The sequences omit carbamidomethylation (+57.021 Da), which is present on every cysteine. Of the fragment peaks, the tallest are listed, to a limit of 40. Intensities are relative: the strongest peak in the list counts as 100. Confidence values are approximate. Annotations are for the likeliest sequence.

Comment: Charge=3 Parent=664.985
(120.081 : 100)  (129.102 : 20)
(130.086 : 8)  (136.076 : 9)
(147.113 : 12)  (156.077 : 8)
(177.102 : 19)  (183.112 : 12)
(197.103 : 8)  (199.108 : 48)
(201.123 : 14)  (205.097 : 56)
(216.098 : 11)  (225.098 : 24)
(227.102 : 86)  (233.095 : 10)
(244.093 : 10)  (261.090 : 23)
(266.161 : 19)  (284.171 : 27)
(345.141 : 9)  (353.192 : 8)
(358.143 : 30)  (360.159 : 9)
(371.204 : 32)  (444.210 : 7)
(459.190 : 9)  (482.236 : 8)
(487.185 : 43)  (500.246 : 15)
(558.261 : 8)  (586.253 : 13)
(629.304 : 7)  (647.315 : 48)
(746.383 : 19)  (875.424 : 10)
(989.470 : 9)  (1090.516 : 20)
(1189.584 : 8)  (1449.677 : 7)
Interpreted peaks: 147.113: y1, 284.171: y2, 371.204: y3, 500.246: y4, 647.315: y5, 746.383: y6, 875.424: y7, 989.470: y8, 1090.516: y9, 1189.584: y10, 1449.677: y12, 205.097: b2, 129.102: y1-H2O, 130.086: y1-NH3, 266.161: y2-H2O, 353.192: y3-H2O, 482.236: y4-H2O, 629.304: y5-H2O, 177.102: a2, 183.112: internal-VT-H2O, 197.103: internal-SH-CO, 199.108: internal-PE-CO, 201.123: internal-VT, 216.098: internal-TN, 225.098: internal-SH, 227.102: internal-PE, 233.095: internal-EM-CO, 244.093: internal-NE, 261.090: internal-EM, 345.141: internal-TNE, 358.143: internal-PEM, 360.159: internal-MEV, 444.210: internal-EVTN, 487.185: internal-PEME, 586.253: internal-PEMEV, 120.081: imm(F)
Peptide candidates:
#1 FGLPEMEVTNEVFESHK - 99%
Share of listed intensity explained: 96%; Taxon: Treponema denticola; Order not fixed by the main ion series: F1-G2, L3-E5, M6-E7

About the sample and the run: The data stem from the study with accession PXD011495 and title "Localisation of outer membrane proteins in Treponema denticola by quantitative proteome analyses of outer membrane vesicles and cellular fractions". The sample analysed here came from Treponema denticola ATCC 35405. Label-free proteomics of Treponema denticola outer membrane vesicles and cellular fractions to localise outer membrane proteins and lipoproteins. Whole cell samples are compared with other fractions across replicates. Sample details: strain: ATCC 35405. The proteins were cleaved with trypsin. Spectra from Q Exactive.